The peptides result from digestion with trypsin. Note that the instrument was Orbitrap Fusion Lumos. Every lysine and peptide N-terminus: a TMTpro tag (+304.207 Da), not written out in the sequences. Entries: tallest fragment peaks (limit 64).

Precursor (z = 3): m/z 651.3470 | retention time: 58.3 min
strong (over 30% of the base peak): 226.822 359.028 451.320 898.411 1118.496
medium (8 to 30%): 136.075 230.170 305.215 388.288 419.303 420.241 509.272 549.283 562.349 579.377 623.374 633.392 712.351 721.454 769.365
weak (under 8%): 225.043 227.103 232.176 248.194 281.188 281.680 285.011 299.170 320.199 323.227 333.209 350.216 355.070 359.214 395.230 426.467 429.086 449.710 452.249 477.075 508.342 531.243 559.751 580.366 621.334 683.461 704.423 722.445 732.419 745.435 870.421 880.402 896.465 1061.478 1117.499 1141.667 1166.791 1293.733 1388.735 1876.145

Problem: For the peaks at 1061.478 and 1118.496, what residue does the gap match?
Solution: Peak-to-peak difference 57.018; matches glycine (G), residue mass 57.021.

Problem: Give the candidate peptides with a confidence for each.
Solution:
1. N(+0.98)EYGEYGLAAQK	99%

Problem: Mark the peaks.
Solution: 136.075 -> imm. Y; 281.680 -> y2-NH3²⁺; 305.215 -> cleaved tag; 420.241 -> b1; 451.320 -> y1; 549.283 -> b2; 562.349 -> y2-NH3; 579.377 -> y2; 633.392 -> y3-NH3; 704.423 -> y4-NH3; 712.351 -> b3; 721.454 -> y4; 769.365 -> b4; 870.421 -> a5; 880.402 -> b5-H2O; 898.411 -> b5; 1061.478 -> b6; 1118.496 -> b7